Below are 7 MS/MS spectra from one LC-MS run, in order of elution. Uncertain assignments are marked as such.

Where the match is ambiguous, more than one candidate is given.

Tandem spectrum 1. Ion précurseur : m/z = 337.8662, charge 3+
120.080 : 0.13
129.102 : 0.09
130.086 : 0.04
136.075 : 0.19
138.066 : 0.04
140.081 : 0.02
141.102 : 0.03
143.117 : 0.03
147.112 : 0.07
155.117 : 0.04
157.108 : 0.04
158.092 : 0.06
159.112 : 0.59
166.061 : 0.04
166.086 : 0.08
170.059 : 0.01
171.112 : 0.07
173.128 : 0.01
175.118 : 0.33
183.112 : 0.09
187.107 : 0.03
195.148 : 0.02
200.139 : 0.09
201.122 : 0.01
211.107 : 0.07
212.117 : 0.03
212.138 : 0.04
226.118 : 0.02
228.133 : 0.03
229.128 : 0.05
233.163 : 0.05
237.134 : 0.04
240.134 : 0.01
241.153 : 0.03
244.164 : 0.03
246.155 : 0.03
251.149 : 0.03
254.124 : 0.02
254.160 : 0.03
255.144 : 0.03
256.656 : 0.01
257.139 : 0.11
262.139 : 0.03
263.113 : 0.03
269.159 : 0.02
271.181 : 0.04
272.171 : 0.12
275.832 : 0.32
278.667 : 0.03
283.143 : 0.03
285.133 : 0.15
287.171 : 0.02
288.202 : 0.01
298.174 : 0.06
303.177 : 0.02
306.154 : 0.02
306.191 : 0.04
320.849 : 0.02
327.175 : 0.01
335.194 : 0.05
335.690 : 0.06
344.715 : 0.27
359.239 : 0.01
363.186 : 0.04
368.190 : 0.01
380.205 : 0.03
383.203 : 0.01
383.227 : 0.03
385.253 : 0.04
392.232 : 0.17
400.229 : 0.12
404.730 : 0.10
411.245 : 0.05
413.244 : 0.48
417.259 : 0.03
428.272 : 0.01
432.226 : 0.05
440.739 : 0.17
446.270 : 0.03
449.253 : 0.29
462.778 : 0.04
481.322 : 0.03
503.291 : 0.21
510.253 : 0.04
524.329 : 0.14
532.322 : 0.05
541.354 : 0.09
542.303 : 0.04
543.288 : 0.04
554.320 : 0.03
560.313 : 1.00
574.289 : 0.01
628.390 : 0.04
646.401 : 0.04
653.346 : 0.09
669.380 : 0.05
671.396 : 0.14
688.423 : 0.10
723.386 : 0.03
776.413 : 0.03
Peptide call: LNLNRPQR with an M+1 precursor
Assignment confidence: 90%
Other contenders: nothing close
Molecular formula: C42H75N17O12; Bonds covered: 7 of 7; Taxon: Saccharomyces cerevisiae; Neutral mass: 1010.577 Da (M+1 peak)
Fragment ions:
175.118 → y1
303.177 → y2
400.229 → y3
278.667 → y4 2+
335.690 → y5 2+
392.232 → y6 2+
449.253 → y7 2+
228.133 → b2
157.108 → y1-H2O
158.092 → y1-NH3
383.203 → y3-NH3
653.346 → y5-NH3
327.175 → y5-NH3 2+
440.739 → y7-NH3 2+
211.107 → b2-NH3
200.139 → a2

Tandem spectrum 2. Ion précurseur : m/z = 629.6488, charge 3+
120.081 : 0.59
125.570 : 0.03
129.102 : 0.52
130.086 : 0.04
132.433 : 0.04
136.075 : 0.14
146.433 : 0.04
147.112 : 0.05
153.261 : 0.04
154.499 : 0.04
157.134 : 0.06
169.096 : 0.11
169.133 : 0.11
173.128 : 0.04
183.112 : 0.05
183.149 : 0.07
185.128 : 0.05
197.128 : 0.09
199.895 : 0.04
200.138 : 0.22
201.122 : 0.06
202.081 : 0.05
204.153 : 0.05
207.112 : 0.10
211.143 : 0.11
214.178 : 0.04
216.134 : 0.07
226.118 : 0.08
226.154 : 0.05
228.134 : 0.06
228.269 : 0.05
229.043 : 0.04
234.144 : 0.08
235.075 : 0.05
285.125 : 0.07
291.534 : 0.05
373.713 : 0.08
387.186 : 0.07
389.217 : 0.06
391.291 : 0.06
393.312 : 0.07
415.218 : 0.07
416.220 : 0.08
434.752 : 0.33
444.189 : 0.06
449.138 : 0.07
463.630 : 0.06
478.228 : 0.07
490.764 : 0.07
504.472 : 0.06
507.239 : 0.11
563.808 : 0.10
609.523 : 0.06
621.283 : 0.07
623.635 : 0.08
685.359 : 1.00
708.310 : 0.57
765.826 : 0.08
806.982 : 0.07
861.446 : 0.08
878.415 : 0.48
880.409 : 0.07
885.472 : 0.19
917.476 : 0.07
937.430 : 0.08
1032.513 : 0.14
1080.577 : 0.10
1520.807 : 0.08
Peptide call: KDSKPAFSFGISNGSESK with an M+1 precursor
Assignment confidence: 90%
Other contenders: nothing close
Molecular formula: C82H128N22O29; Bonds covered: 7 of 17; Taxon: Saccharomyces cerevisiae; Neutral mass: 1885.925 Da (M+1 peak)
Fragment ions:
147.112 → y1
234.144 → y2
507.239 → y5
621.283 → y6
708.310 → y7
878.415 → y9
861.446 → b8
129.102 → y1-H2O
130.086 → y1-NH3
226.118 → b2-H2O
216.134 → a2
623.635 → prec-NH3 3+
120.081 → imm F

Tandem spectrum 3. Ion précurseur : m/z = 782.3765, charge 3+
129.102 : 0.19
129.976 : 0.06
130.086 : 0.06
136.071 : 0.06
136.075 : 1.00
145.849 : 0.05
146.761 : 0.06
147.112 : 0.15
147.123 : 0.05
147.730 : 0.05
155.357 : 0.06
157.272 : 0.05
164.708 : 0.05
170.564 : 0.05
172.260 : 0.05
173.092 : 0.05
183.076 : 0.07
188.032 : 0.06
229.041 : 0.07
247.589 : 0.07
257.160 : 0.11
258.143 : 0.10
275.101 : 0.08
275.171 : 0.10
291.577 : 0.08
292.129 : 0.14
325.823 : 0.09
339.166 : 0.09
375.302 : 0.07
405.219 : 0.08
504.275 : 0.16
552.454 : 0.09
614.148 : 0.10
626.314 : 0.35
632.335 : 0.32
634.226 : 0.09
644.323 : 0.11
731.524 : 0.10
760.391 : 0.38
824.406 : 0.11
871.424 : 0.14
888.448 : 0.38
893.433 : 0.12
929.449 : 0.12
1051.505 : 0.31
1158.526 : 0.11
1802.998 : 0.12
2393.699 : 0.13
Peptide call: EASKLDPTSYEAYQQQTQQK with an M+2 precursor
Assignment confidence: 99%
Other contenders: nothing close
Molecular formula: C100H155N27O38; Bonds covered: 9 of 19; Taxon: Saccharomyces cerevisiae; Neutral mass: 2344.108 Da (M+2 peak)
Fragment ions:
147.112 → y1
275.171 → y2
504.275 → y4
632.335 → y5
760.391 → y6
888.448 → y7
1051.505 → y8
644.323 → b6
929.449 → b9
129.102 → y1-H2O
130.086 → y1-NH3
257.160 → y2-H2O
258.143 → y2-NH3
871.424 → y7-NH3
183.076 → b2-H2O
626.314 → b6-H2O
824.406 → b8-H2O
173.092 → a2
292.129 → internal YQ
136.075 → imm Y

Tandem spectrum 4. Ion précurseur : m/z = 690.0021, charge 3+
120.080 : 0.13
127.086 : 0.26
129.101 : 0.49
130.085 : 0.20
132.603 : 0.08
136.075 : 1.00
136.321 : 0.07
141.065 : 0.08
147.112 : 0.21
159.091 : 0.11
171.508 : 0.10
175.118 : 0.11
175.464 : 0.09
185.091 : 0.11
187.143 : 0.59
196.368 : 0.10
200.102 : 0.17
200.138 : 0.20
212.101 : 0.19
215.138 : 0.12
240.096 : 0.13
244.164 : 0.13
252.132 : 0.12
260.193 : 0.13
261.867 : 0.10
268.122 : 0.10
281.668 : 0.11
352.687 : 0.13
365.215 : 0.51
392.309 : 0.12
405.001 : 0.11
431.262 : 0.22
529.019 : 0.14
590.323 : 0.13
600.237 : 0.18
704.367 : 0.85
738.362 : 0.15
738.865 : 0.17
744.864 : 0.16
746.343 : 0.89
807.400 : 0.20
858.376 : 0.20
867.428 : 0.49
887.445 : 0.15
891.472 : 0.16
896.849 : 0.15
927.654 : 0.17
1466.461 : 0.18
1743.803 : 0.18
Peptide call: [Carbamidomethyl]-PPLPQNYAQQQPSNWDK
Assignment confidence: 40%
Other contenders: another sequence or form 60%
Neutral mass: 2066.984 Da
Fragment ions:
147.112 → y1
746.343 → y6
252.132 → b2
365.215 → b3
590.323 → b5
704.367 → b6
867.428 → b7
129.101 → y1-H2O
130.085 → y1-NH3
127.086 → a1
185.091 → internal PS
200.102 → internal AQ
600.237 → internal PSNWD
136.075 → imm Y
159.091 → imm W

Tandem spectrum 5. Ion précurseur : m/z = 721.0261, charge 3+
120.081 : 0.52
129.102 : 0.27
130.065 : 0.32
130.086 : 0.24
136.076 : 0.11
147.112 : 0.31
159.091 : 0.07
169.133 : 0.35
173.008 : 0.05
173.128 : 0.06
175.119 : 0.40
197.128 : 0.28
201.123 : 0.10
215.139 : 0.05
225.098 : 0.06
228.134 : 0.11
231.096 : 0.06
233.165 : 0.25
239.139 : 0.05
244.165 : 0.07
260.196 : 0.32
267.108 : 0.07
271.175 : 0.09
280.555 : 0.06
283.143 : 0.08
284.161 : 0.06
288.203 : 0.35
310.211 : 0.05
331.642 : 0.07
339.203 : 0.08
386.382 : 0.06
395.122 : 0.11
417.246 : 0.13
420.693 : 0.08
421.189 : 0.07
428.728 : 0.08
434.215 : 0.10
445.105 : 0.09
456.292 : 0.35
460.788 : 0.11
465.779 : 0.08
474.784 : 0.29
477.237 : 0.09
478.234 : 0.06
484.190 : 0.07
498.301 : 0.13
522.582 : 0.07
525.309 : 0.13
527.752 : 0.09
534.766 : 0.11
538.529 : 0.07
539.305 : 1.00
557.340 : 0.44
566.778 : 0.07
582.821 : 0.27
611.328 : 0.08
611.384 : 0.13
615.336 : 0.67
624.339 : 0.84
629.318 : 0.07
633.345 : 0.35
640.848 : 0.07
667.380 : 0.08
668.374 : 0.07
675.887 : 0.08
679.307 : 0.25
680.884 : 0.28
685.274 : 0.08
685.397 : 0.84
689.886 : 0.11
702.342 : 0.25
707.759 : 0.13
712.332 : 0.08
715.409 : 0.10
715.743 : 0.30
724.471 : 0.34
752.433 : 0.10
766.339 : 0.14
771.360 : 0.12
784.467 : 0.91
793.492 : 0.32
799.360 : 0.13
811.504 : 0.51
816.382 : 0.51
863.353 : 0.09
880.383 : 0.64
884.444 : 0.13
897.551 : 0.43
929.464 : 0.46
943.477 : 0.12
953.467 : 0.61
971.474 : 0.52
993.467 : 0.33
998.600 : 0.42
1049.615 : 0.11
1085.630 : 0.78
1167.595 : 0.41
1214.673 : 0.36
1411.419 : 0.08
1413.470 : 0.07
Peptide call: IFC[Carbamidomethyl]VHGGLSPVLNSM[Oxidation]DEIR with an M+1 precursor
Assignment confidence: 99%
Other contenders: nothing close
Molecular formula: C93H150N26O29S2; Bonds covered: 12 of 18; Neutral mass: 2160.056 Da (M+1 peak)
Fragment ions:
175.119 → y1
288.203 → y2
417.246 → y3
679.307 → y5
766.339 → y6
880.383 → y7
993.467 → y8
421.189 → b3
771.360 → b7
884.444 → b8
971.474 → b9
534.766 → b10 2+
1167.595 → b11
640.848 → b12 2+
271.175 → y2-NH3
331.642 → y5-NH3 2+
702.342 → y6-CH4SO
816.382 → y7-CH4SO
863.353 → y7-NH3
929.464 → y8-CH4SO
953.467 → b9-H2O
477.237 → b9-H2O 2+
233.165 → a2
943.477 → a9
228.134 → internal GGL
284.161 → internal SPV
310.211 → internal PVL
120.081 → imm F

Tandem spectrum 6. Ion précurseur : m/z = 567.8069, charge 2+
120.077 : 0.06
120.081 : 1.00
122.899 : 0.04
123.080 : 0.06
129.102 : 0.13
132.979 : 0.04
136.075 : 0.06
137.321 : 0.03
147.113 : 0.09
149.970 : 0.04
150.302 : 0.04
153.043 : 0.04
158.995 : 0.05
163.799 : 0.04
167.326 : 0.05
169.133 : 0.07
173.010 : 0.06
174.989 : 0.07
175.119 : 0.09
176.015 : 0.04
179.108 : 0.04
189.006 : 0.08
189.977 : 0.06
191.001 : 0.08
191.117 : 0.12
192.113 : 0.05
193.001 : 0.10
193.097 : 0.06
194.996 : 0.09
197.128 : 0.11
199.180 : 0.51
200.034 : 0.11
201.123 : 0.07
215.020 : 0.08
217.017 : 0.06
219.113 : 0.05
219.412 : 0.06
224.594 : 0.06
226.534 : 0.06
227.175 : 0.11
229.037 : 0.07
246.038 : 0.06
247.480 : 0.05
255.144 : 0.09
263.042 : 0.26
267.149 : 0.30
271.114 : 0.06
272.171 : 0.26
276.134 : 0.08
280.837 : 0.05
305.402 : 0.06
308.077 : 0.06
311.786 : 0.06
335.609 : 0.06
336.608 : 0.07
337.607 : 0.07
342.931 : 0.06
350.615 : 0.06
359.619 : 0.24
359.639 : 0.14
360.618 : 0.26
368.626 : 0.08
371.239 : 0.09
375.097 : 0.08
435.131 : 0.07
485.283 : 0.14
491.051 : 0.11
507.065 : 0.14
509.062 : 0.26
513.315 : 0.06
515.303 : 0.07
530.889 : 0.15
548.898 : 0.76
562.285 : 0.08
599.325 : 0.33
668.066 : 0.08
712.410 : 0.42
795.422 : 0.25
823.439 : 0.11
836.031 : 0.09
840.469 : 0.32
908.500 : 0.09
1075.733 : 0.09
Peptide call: FFQLNNVPR
Assignment confidence: 99%
Other contenders: nothing close
Molecular formula: C53H79N15O13; Bonds covered: 7 of 8; Taxon: Saccharomyces cerevisiae; Neutral mass: 1133.599 Da
Fragment ions:
175.119 → y1
272.171 → y2
371.239 → y3
485.283 → y4
599.325 → y5
712.410 → y6
840.469 → y7
255.144 → y2-NH3
823.439 → y7-NH3
267.149 → a2
120.081 → imm F

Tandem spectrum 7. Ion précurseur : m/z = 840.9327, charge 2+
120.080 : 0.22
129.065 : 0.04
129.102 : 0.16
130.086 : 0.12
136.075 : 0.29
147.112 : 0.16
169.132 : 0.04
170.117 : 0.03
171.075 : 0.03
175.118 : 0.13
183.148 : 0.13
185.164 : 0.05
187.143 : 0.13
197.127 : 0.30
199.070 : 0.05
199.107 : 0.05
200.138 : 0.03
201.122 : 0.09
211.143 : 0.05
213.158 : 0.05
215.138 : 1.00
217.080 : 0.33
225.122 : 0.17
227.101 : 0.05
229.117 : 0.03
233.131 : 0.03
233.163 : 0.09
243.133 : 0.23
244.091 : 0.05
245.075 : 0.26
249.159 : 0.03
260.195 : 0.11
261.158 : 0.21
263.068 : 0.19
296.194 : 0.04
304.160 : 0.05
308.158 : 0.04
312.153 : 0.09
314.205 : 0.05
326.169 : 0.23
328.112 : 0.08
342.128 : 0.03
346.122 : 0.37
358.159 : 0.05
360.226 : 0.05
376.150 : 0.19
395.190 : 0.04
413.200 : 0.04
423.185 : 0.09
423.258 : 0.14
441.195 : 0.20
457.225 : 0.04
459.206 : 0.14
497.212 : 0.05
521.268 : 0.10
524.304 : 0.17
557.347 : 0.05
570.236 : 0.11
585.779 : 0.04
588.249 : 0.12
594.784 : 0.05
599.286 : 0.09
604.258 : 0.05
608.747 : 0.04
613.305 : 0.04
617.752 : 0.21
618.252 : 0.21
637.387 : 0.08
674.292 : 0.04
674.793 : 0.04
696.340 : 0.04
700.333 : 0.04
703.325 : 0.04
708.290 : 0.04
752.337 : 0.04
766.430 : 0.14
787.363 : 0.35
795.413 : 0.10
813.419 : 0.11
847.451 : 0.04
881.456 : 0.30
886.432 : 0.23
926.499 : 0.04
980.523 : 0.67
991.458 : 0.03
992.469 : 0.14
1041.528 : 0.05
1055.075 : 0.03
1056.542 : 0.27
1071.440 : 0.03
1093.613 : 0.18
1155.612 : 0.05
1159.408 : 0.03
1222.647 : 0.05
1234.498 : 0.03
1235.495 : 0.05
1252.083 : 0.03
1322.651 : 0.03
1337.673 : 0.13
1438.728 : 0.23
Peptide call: EITDEIVDELTYLK
Assignment confidence: 99%
Other contenders: nothing close
Molecular formula: C75H121N15O28; Bonds covered: 12 of 13; Taxon: Saccharomyces cerevisiae; Neutral mass: 1679.851 Da
Fragment ions:
147.112 → y1
260.195 → y2
423.258 → y3
524.304 → y4
637.387 → y5
766.430 → y6
881.456 → y7
980.523 → y8
1093.613 → y9
1222.647 → y10
1337.673 → y11
1438.728 → y12
243.133 → b2
459.206 → b4
588.249 → b5
129.102 → y1-H2O
130.086 → y1-NH3
225.122 → b2-H2O
326.169 → b3-H2O
441.195 → b4-H2O
570.236 → b5-H2O
215.138 → a2
185.164 → internal IV-CO
199.070 → internal TD-H2O
213.158 → internal IV
217.080 → internal TD
245.075 → internal DE
328.112 → internal TDE-H2O
346.122 → internal TDE
358.159 → internal DEI
457.225 → internal DEIV
136.075 → imm Y

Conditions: Source organism: Saccharomyces cerevisiae. Recorded for this sample: strain: BY4742 derivative; material: purified oligosaccharyltransferase complex; genotype: OST3 complex only (ost6 deletion, OST3 overexpression, OST4-1D4 tag); extract: tryptic peptides, EndoH deglycosylated. Digestion of the proteins employed trypsin. Data were collected with HCD fragmentation on Q Exactive.